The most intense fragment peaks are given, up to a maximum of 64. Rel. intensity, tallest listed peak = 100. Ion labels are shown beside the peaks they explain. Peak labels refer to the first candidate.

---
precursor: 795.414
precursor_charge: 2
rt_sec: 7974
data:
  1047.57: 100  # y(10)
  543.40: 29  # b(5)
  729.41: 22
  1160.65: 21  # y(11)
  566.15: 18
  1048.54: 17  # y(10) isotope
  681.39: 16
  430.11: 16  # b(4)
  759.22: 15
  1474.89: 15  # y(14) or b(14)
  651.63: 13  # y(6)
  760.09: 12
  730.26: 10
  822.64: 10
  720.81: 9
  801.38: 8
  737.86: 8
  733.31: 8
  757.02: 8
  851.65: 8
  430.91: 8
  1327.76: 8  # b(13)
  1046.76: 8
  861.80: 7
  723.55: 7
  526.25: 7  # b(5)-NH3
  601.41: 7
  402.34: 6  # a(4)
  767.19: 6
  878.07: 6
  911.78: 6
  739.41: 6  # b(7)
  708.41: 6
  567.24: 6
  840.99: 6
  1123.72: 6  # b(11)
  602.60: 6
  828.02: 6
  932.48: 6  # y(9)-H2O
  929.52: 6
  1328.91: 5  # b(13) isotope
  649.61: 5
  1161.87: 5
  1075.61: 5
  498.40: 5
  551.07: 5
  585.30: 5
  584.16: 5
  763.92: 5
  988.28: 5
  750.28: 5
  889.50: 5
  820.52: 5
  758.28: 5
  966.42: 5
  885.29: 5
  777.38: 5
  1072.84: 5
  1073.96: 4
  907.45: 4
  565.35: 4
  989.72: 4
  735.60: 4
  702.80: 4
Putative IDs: {"DSNIIPVEAALGFFP": "98%"}
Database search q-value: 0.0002
Source protein: Thiamine-repressible acid phosphatase SPBC21H7.03c (SPBC21H7.03c, O60172)
Observed mass: 1588.813 Da
Residues the ladder does not order: D1-I4, P6-V7, E8-A9, A10-L11, G12-F13, F14-P15

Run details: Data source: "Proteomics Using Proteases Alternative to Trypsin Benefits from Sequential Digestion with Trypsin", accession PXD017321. The sample under study is from Schizosaccharomyces pombe OY26. Experimental condition: strain: oy26; material: whole cell lysate; extract: in-gel digest with AspN. Digestion protease: Asp-N. Acquisition: CID on LTQ Orbitrap Elite. Low-resolution MS/MS; allow 0.5 m/z on fragment masses.